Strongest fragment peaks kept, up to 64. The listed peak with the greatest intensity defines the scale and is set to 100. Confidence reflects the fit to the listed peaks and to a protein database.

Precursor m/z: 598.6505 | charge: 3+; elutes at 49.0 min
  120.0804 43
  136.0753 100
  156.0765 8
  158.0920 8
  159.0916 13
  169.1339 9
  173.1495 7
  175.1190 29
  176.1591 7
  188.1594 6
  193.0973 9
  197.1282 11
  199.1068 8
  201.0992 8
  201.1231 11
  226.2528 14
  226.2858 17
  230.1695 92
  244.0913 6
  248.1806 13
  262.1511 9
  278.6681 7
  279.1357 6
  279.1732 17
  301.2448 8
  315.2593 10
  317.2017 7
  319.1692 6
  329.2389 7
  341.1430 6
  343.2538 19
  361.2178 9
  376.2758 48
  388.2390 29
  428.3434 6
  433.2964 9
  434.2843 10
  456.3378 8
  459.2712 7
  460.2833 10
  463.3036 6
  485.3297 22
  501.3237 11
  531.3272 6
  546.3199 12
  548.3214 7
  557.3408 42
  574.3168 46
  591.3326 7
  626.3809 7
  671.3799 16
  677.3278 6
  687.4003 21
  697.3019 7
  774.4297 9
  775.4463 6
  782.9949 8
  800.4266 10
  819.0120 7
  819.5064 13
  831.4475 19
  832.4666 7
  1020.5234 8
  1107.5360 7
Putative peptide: (tmt)-SAWLSGYENPVVSR - 0.99
Elemental formula: C78[13C]4H125N20[15N]O24
Mass error: -0.8 ppm
Explained intensity: 57%
Backbone bonds with an ion: 13 of 13
Neutral mass: 1792.930 Da
Order not fixed by the main ion series: none
Explained peaks: y1 (175.1190), y2 (262.1511), y3 (361.2178), y4 (460.2833), y5 (557.3408), y5++ (279.1732), y6 (671.3799), y7 (800.4266), y9 (1020.5234), y10 (1107.5360), b1 (317.2017), b2 (388.2390), b3 (574.3168), b4 (687.4003), b5 (774.4297), b6 (831.4475), y1-NH3 (158.0920), a3 (546.3199), internal-PV-CO (169.1339), internal-PV (197.1282), internal-LS (201.1231), internal-EN (244.0913), internal-ENP (341.1430), immonium Y (136.0753), immonium W (159.0916), tag ion (230.1695)

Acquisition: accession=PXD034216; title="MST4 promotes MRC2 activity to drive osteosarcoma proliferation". In terms of species, the sample is from Homo sapiens. The digesting enzyme was trypsin. Tandem mass spectra were obtained on Orbitrap Fusion by means of HCD fragmentation.